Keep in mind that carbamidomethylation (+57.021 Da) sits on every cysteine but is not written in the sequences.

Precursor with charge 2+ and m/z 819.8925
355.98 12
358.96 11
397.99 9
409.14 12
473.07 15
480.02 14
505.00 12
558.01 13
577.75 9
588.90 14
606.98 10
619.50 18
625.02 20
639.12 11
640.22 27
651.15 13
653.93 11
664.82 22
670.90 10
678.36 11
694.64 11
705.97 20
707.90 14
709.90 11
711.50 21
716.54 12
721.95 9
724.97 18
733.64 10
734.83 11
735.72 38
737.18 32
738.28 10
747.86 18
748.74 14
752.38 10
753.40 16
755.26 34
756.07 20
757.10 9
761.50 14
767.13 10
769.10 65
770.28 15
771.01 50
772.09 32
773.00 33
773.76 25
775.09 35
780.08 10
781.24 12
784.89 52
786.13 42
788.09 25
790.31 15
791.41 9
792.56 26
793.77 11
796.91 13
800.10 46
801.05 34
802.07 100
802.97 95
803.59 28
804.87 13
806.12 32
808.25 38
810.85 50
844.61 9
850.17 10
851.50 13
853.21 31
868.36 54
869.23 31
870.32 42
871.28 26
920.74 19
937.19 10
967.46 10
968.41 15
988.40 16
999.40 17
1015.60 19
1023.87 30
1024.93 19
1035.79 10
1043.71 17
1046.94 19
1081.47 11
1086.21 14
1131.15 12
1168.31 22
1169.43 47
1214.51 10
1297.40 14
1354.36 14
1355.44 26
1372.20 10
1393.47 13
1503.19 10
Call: GLNGESNVVECAYVK, confident, 99%
Molecular formula: C69H111N19O25S; Calculated monoisotopic mass: 1637.7719 Da; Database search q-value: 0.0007; Measured neutral mass: 1637.770 Da; Order taken from the database: G1-L2, N3-G4, E5-S6, C11-A12, V14-K15
Fragment annotation:
769.10 y_6
868.36 y_7
810.85 prec-H2O++
870.32 b_9
869.23 y_7 M+1
640.22 y_5
871.28 b_9 M+1
999.40 b_10
770.28 y_6 M+1
1297.40 y_11
558.01 b_6
1393.47 b_13
409.14 y_3
734.83 y_13++
1081.47 y_9
967.46 y_8

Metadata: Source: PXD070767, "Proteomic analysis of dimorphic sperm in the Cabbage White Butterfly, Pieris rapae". Species of origin: Pieris rapae rapae. Sample details: health: wild-caught adult male. Proteolysis was carried out with trypsin. Fragmentation: CID; instrument: Orbitrap Fusion Lumos. Expect fragment mass errors of up to 0.5 m/z.